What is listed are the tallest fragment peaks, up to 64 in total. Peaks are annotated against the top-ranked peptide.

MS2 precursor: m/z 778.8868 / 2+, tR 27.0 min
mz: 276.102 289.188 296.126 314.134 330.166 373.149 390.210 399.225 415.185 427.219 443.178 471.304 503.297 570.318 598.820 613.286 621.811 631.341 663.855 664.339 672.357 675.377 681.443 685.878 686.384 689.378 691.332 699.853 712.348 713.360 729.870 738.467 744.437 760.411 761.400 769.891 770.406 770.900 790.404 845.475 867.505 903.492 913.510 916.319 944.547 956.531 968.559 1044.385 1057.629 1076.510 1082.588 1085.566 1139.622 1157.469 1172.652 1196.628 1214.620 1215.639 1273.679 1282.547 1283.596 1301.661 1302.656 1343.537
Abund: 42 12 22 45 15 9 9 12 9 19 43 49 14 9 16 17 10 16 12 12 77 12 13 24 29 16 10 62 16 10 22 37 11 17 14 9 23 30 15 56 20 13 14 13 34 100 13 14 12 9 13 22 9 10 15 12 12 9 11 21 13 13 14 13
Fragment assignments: internal PSE-H2O at 296.13, internal PSE at 314.13, y3 at 390.21, internal PSEE at 443.18, y4 at 503.30, y5-NH3 at 672.36, y5 at 689.38, y12-NH3^2+ at 691.33, y12^2+ at 699.85, y6 at 760.41, precursor-H2O^2+ at 769.89, y8 at 956.53, y9 at 1085.57, y10-H2O at 1196.63, y10 at 1214.62, y11 at 1301.66, y11 M+1 at 1302.66
Leading candidate: SAPSEEPVAWLSQR
Probability: 99%
Modifications: none
Precursor mass error: -2.6 ppm
Cleavages seen: 9 of 13
Protein: ActC (MXAN_3215, Q1D7F7)
Precursor neutral mass: 1555.759 Da
Order not shown by the fragments: S1-A2, P7-V8, S12-R14

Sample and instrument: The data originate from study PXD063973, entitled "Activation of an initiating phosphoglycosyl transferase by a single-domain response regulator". Sample origin: Myxococcus xanthus DK 1622. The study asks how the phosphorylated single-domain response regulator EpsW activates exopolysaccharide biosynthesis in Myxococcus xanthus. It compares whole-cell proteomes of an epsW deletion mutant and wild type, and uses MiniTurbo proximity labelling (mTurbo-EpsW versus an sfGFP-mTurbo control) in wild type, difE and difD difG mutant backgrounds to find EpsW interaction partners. Sample details: strain: DK1622 background; material: cells. Protein digestion was performed with trypsin. Tandem mass spectra were obtained on Orbitrap Exploris 480 by means of HCD fragmentation.